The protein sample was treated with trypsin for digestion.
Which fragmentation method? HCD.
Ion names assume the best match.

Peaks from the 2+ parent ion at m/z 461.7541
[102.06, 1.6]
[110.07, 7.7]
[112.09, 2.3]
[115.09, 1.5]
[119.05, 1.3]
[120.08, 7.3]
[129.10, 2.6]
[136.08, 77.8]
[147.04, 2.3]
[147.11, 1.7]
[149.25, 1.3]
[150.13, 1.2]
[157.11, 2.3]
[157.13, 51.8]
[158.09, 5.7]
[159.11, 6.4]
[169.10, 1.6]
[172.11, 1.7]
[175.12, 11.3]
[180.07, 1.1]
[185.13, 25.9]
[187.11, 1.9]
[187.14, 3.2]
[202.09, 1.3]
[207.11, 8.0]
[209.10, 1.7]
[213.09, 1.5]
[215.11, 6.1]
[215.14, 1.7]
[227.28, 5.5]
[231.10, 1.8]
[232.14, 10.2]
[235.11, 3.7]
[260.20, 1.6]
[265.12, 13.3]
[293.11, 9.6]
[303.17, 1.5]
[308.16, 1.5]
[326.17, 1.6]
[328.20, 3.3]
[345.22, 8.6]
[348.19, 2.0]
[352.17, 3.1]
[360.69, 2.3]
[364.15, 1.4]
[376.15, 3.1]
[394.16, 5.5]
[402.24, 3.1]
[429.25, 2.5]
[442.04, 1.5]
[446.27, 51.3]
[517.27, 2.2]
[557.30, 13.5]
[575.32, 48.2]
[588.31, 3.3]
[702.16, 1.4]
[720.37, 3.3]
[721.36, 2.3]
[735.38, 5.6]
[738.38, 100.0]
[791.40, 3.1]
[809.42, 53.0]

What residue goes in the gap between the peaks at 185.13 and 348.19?
With a residue mass of 163.06, tyrosine (Y) matches the gap of 163.06.

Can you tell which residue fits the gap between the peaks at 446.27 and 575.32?
Taking the difference yields 129.05, in agreement with glutamate (E), residue mass 129.04.

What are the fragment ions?
175.12: y1 +R | 232.14: y2 +G | 345.22: y3 +L | 446.27: y4 +T | 575.32: y5 +E | 738.38: y6 +Y | 809.42: y7 +A | 185.13: b2 +LA | 348.19: b3 +Y | 157.11: y1-H2O | 158.09: y1-NH3 | 215.11: y2-NH3 | 328.20: y3-NH3 | 429.25: y4-NH3 | 557.30: y5-H2O | 720.37: y6-H2O | 721.36: y6-NH3 | 360.69: y6-H2O++ | 791.40: y7-H2O | 157.13: a2 | 187.14: int(TL-CO) | 207.11: int(AY-CO) | 213.09: int(ET-H2O) | 215.14: int(TL) | 231.10: int(ET) | 235.11: int(AY) | 265.12: int(YE-CO) | 293.11: int(YE) | 364.15: int(AYE) | 376.15: int(YET-H2O) | 394.16: int(YET) | 102.06: imm E | 112.09: imm R-NH3 | 136.08: imm Y

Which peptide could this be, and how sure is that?
1. LAYETLGR | 99%

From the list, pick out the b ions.
b2 and b3.